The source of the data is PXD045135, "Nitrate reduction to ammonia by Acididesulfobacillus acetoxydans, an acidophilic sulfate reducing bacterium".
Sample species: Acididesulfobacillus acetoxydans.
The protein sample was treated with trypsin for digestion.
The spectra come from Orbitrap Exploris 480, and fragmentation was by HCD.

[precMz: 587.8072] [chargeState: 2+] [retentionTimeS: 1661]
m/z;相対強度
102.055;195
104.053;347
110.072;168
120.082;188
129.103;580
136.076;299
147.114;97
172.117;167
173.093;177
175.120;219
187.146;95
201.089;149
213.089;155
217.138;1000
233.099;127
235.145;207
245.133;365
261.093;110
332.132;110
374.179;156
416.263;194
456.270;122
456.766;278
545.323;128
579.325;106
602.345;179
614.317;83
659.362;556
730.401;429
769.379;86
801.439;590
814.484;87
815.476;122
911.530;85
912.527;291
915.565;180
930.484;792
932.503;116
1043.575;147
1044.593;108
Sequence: MLEAAGWGLAR
Estimated probability: 99%
Alternative assignments: none
Formula: C52H83N15O14S
Theoretical neutral mass: 1173.5965 Da
Mass error: +2.9 ppm
Source protein: N-acetylglucosamine-6-phosphate deacetylase (DEACI_2009, A0A8S0W901)
Ion assignments:
ion	m/z
y1 +R	175.120
y4 +GLA	416.263
y5 +W	602.345
y6 +G	659.362
y7 +A	730.401
y8 +A	801.439
y9 +E	930.484
y10 +L	1043.575
b2 +ML	245.133
b3 +E	374.179
a2	217.138
internal EA-CO	173.093
internal EA	201.089
immonium E	102.055
immonium M	104.053